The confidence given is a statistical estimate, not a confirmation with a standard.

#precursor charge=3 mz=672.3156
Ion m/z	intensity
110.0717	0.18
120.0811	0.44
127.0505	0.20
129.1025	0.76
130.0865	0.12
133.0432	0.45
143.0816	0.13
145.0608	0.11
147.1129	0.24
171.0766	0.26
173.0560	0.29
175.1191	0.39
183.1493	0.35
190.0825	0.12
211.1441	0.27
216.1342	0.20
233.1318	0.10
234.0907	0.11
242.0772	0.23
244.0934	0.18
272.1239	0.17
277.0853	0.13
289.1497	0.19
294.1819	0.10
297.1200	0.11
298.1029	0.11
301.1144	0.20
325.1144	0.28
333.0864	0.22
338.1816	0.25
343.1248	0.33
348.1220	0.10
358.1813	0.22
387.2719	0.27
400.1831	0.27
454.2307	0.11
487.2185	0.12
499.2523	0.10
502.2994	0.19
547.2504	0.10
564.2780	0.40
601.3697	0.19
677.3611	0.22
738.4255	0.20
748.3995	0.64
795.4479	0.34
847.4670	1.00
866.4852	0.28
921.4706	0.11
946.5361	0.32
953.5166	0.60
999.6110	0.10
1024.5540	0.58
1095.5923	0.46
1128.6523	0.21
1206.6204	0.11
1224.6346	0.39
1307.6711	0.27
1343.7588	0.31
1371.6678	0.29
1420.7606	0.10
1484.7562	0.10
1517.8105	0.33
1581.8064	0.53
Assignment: GDC(cam)TPLM(ox)EAASAGHVDIVR
ID confidence: 0.99
Modifications: carbamidomethylation on C3 and oxidation on M7 | Calculated mass: 2013.9248 Da | Precursor mass error: +0.1 ppm | Explained intensity: 44% | Backbone bonds with an ion: 16 of 18 | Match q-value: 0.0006 | Neutral mass: 2013.925 Da | Stretches of unproven order: G1-D2, I17-V18
Annotated peaks: y1 175.1191, y3 387.2719, y4 502.2994, y5 601.3697, y6 738.4255, y7 795.4479, y8 866.4852, y9 953.5166, y10 1024.5540, y11 1095.5923, y12 1224.6346, y13 1371.6678, y14 1484.7562, y15 1581.8064, b2 173.0560, b3 333.0864, y12-H2O 1206.6204, y13-CH4SO 1307.6711, y14-CH4SO 1420.7606, y15-CH4SO 1517.8105, a2 145.0608, int. EAA 272.1239, int. M(ox)EA 348.1220, int. PLM(ox) 358.1813, H immonium 110.0717, C(cam) immonium 133.0432

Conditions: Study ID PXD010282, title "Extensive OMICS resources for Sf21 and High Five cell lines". Species listed for the study: Spodoptera frugiperda and Trichoplusia ni. Sample conditions: strain: Sf21; material: cells; extract: tryptic peptides, high pH reversed-phase prefractionated; method: MaxQuant Andromeda peak list, HCD FTMS. Proteolysis: trypsin. Peaks come from MaxQuant's processed lists, in which most multiply charged fragments are given as 1+.